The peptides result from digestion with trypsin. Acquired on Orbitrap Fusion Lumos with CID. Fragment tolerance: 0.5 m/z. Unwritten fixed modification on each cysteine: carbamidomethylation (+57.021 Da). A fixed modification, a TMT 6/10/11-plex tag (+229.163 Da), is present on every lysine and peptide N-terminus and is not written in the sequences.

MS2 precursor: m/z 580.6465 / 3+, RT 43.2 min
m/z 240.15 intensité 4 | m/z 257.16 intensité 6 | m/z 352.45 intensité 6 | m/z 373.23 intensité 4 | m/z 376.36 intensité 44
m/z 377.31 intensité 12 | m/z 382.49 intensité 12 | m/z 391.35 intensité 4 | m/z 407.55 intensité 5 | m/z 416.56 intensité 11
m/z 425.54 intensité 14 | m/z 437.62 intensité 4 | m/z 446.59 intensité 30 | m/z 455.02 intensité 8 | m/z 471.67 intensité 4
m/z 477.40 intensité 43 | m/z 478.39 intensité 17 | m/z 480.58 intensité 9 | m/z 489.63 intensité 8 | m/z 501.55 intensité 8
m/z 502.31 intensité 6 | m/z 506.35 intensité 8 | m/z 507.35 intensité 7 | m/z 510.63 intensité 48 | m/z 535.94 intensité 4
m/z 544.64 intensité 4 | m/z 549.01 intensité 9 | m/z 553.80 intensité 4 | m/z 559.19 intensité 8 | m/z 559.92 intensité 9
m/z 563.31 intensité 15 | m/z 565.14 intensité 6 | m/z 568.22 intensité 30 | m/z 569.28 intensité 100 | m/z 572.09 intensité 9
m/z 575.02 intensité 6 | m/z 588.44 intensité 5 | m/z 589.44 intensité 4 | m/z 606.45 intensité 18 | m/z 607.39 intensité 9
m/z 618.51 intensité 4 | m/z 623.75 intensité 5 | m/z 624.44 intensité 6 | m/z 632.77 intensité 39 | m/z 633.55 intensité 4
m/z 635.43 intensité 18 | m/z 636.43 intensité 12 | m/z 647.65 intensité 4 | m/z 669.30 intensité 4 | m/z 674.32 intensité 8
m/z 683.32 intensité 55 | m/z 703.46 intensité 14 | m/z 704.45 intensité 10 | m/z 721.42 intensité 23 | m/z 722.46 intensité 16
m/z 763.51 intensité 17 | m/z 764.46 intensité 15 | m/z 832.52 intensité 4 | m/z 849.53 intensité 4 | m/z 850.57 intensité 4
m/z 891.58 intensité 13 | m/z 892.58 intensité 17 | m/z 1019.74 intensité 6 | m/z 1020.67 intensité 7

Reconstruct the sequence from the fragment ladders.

A neutral mass of 1738.918 Da follows from the precursor at m/z 580.6465 with charge 3+.

Starting from water plus a proton (19.018), the y series reads from the C-terminus:
y1 376.36: +357.34 = K(+229.16)
y2 477.40: +101.04 = T
y3 606.45: +129.05 = E
y4 721.42: +114.97 = D
y5 849.53: +128.11 = Q
Interval from the last y ion to the full peptide (MH+): 890.39 = a gap that this step does not resolve

The b ladder begins at 1.007 (a proton) and is read from the N-terminus:
b2 506.35: +505.34 = a gap that may be E + F, or E + M(+15.99), or L/I + Y, after taking off the terminal +229.16 (this step gives no order)
b3 635.43: +129.08 = E
b4 763.51: +128.08 = Q
b5 891.58: +128.07 = Q
b6 1019.74: +128.16 = Q

Partial sequence: [505.34]EQQQDETK.

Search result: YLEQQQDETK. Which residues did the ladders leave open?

- (+229.16)-YL: calculated 505.310, observed 505.34
Peptide mass: 1738.914 Da (calculated).

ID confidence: near certain
Fragment assignments: 683.32 [b9^2] | 510.63 [b6^2] | 376.36 [y1] | 477.40 [y2] | 632.77 [b8^2] | 446.59 [b5^2] | 568.22 [b7^2] | 721.42 [y4] | 635.43 [b3] | 606.45 [y3] | 763.51 [b4] | 425.54 [y5^2] | 703.46 [y4-H2O] | 891.58 [b5] | 382.49 [b4^2] | 377.31 [y1 13C] | 489.63 [y6^2] | 506.35 [b2] | 1019.74 [b6] | 588.44 [y3-H2O] | 832.52 [y5-NH3] | 849.53 [y5]